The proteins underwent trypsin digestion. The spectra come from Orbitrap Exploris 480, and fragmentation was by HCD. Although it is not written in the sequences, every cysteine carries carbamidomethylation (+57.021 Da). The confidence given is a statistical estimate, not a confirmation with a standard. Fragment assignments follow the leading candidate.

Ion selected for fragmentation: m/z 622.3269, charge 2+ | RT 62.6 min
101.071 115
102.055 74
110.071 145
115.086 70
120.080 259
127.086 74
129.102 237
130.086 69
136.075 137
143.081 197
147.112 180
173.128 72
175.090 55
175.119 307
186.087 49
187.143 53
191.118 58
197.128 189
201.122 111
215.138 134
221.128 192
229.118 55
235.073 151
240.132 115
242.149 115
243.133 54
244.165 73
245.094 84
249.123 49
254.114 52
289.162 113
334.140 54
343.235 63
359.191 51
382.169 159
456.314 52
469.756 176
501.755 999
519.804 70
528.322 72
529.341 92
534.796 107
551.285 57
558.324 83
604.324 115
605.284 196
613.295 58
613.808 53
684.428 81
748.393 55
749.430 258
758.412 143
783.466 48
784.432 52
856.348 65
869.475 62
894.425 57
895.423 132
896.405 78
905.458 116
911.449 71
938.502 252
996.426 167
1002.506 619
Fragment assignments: 501.755 is y9(2+), 1002.506 is y9, 175.119 is y1, 938.502 is y9-CH4SO, 143.081 is b2, 469.756 is y9-CH4SO(2+), 758.412 is y7, 905.458 is y8, 242.149 is b3, 529.341 is y5, 115.086 is a2, 551.285 is y10(2+), 613.808 is p-NH3(2+)
Top candidate: AAVPM[Oxidation]NDGLIAR, almost certain
PTMs: oxidation on M5
Chemical formula: C52H90N16O17S
Calculated mass: 1242.6391 Da
Mass error: +0.2 ppm
Neutral mass: 1242.639 Da
Residues whose order the peaks leave open: N6-D7, G8-A11